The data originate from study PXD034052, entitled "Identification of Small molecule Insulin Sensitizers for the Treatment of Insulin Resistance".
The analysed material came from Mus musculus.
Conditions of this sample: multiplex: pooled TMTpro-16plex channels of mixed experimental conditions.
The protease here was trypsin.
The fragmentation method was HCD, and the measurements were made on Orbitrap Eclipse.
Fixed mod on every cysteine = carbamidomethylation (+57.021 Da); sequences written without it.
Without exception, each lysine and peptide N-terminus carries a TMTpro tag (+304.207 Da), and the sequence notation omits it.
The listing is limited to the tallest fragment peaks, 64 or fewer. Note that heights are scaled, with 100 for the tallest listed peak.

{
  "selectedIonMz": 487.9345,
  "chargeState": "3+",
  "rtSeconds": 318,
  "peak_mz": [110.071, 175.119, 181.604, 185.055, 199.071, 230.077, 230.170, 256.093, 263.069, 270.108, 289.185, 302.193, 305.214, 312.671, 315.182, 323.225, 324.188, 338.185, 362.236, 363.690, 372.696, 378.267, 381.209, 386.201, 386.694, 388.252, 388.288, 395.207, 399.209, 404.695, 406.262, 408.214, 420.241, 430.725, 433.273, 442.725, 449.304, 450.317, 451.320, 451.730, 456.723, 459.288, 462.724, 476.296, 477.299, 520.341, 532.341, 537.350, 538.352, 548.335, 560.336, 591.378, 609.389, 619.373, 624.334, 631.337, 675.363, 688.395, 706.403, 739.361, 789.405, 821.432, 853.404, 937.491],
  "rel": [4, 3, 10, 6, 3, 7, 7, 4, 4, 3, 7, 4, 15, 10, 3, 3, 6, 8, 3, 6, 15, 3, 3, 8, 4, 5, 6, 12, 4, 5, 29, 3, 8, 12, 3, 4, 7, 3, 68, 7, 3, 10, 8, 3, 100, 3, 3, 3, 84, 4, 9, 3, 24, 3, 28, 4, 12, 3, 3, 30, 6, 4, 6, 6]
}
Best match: TAM(+15.99)DNASK
Confidence: secure, 99%
Formula: C48[13C]14H106N12[15N]4O21S | Theoretical neutral mass: 1460.7790 Da | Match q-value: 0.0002 | Species: Mus musculus | Precursor neutral mass: 1460.782 Da | Specificity: one end was not made by the enzyme | Residues whose order the peaks leave open: none
Marked peaks:
477.299  b2+
538.352  y2+
451.320  y1+
739.361  b4+
406.262  b1+
624.334  b3+
609.389  y3+
305.214  intact tag
675.363  b4-CH4SO+
459.288  b2-H2O+
560.336  b3-CH4SO+
230.077  int DN
449.304  a2+
853.404  b5+
789.405  b5-CH4SO+
821.432  y5-NH3+
263.069  int M(+15.99)D
520.341  y2-H2O+
591.378  y3-H2O+
378.267  a1+
706.403  y4-NH3+